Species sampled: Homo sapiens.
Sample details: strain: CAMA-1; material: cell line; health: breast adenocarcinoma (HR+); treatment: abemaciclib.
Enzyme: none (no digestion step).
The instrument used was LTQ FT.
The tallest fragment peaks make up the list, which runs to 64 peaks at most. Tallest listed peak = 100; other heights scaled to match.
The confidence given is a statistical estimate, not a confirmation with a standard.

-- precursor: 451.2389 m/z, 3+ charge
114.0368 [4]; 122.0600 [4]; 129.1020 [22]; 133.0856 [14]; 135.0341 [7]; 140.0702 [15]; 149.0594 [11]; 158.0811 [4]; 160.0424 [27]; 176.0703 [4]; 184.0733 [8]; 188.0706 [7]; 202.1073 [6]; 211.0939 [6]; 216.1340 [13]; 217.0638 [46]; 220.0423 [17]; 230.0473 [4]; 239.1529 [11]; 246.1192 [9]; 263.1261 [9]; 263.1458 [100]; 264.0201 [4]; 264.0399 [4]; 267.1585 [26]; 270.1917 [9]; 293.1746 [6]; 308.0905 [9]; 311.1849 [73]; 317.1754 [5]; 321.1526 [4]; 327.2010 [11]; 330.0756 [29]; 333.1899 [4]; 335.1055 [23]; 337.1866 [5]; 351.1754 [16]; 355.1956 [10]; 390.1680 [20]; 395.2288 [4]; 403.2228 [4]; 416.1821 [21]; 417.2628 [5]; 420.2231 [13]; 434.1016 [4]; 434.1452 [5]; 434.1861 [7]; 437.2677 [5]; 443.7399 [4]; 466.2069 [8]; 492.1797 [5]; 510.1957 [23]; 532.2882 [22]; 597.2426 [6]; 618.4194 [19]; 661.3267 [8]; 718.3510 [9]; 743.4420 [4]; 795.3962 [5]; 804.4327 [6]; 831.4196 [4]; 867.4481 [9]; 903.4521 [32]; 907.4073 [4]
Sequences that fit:
* RLFDEGTISKW	90%
Elemental formula: C62H94N16O18 | Calculated monoisotopic mass: 1350.6932 Da | Precursor error: +1.2 ppm | Backbone bonds with an ion: 8 of 10 | Protein match: Nucleotidyltransferase MB21D2 (MB21D2, Q8IYB1) | Protein positions: 151-161 | Organism: Homo sapiens
Fragment assignments:
ion	m/z
y4²⁺	267.1585
b2	270.1917
y2	333.1899
y6-H2O²⁺	337.1866
b3	417.2628
y3	420.2231
b4	532.2882
b5	661.3267
b6	718.3510